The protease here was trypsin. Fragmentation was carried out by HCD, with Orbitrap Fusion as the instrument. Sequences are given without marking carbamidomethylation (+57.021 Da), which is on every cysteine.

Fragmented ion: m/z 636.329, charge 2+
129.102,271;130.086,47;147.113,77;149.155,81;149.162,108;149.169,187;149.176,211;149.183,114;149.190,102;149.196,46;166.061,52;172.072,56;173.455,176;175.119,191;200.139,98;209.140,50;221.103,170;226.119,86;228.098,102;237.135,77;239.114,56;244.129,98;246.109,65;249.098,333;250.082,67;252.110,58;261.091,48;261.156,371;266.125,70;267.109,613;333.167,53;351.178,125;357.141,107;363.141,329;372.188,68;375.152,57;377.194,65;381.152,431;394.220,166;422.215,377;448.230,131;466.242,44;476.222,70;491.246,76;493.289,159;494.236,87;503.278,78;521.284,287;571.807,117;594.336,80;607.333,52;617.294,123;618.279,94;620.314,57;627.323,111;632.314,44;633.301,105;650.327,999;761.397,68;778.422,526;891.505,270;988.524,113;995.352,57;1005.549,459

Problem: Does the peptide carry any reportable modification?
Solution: Modifications to report: none.

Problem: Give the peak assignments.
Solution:
175.119: y1 +R
466.242: y3 +YQ
650.327: y5 +PS
778.422: y6 +K
891.505: y7 +I
1005.549: y8 +N
503.278: y8(2+)
571.807: y9(2+) +H
267.109: b2 +EH
381.152: b3 +N
494.236: b4 +I
448.230: y3-H2O
632.314: y5-H2O
633.301: y5-NH3
761.397: y6-NH3
988.524: y8-NH3
249.098: b2-H2O
363.141: b3-H2O
476.222: b4-H2O
239.114: a2
627.323: precursor-H2O(2+)
252.110: internal-HN
493.289: internal-HNIK

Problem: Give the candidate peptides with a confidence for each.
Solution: EHNIKPSYQR
Confidence: very strong, 99%
Not ruled out: none close

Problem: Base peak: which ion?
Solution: The m/z 650.327 peak is y5, meaning the last 5 residues (PSYQR), charge 1+.

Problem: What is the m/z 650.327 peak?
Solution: What appears at m/z 650.327 is y5, namely the last 5 residues (PSYQR), charge 1+.